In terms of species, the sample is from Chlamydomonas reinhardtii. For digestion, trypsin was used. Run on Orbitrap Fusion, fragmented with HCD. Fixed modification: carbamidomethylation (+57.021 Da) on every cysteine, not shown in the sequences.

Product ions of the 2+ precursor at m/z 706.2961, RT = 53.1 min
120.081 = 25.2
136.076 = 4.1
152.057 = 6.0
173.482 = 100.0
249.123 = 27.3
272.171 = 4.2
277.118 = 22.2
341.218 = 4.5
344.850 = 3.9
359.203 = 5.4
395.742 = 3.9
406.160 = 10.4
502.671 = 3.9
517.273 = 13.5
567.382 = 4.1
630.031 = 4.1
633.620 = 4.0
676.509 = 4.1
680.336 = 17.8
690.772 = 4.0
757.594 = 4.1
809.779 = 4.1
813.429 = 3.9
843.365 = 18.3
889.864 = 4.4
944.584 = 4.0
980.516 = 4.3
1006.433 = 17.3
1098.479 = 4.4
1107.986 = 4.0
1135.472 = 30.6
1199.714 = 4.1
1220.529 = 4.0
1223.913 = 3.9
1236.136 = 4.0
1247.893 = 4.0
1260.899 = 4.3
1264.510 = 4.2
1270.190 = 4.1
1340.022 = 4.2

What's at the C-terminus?
Residue: arginine (R).

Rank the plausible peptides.
#1 FEEYM(+31.99)YGTSPR 0.90

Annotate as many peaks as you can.
272.17 [y2] | 359.20 [y3] | 517.27 [y5] | 680.34 [y6] | 843.37 [y7] | 1006.43 [y8] | 1135.47 [y9] | 1264.51 [y10] | 277.12 [b2] | 406.16 [b3] | 249.12 [a2] | 120.08 [imm F] | 136.08 [imm Y]

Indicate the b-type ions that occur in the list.
b2 and b3.

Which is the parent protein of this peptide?
Sedoheptulose-1,7-bisphosphatase, chloroplastic (CSBP, P46284), residues 372 to 382; it is shared, with other genes numbering 2.